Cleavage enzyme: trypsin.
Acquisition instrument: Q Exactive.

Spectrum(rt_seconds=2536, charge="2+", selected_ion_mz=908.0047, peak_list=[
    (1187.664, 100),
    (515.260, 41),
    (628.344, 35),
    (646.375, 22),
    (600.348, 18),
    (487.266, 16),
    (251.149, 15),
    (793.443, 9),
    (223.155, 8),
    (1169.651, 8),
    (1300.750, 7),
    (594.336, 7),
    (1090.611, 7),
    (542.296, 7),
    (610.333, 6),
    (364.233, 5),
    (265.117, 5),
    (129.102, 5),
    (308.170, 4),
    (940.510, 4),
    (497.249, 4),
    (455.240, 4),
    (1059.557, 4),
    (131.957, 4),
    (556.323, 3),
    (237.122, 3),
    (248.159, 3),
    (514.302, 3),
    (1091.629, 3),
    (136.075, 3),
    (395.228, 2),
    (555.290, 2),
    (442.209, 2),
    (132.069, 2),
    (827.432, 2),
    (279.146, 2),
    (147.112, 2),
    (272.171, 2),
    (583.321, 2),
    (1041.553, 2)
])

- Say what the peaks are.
  129.102 -> y1-18, 136.075 -> Imm-Y, 147.112 -> y1, 223.155 -> LH-28 internal, 237.122 -> a2, 248.159 -> y2, 251.149 -> LH internal, 265.117 -> b2, 364.233 -> LHL internal, 395.228 -> PPTV internal, 487.266 -> a4, 497.249 -> b4-18, 515.260 -> b4, 542.296 -> PPTVF internal, 594.336 -> y11^2+, 600.348 -> a5, 610.333 -> b5-18, 628.344 -> b5, 646.375 -> y6, 793.443 -> y7, 1090.611 -> y10, 1187.664 -> y11, 1300.750 -> y12

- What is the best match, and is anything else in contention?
  #1 TYLHLPPTVFPSTLTK: 0.99

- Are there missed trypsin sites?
  Count: 0.

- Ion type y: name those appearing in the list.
  y1, y2, y6, y7, y10, y11 and y12.

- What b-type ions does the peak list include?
  b2, b4 and b5.